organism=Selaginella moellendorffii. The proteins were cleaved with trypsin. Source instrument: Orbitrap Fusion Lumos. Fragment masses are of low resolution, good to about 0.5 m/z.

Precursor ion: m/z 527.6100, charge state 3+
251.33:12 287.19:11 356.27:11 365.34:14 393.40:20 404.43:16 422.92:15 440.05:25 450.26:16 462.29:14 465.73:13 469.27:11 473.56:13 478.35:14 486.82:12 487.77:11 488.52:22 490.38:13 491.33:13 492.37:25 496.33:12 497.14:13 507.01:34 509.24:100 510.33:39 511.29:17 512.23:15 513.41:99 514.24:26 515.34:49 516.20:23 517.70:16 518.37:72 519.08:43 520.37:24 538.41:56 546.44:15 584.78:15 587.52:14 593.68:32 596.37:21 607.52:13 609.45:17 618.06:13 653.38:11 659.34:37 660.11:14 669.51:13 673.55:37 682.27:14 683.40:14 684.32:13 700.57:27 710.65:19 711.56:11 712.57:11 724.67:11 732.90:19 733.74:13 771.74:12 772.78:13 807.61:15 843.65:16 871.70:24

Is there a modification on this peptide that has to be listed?
No modification to report.

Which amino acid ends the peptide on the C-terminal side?
R = arginine.

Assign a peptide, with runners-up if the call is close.
DTVTELLVTAFDTR
Reliability: fairly confident, 95%

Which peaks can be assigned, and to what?
486.82 b9²⁺; 513.41 b10-H2O²⁺; 518.37 y9²⁺; 538.41 y4; 546.44 b5; 609.45 y5; 653.38 b12²⁺; 659.34 b6; 710.65 y6; 711.56 y6 13C; 871.70 b8

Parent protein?
Patatin (SELMODRAFT_108728, D8S517), residues 144 to 157; the same sequence is also encoded elsewhere (other genes: 1).

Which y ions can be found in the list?
y4, y5, y6 and y9.

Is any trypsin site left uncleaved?
No missed cleavages.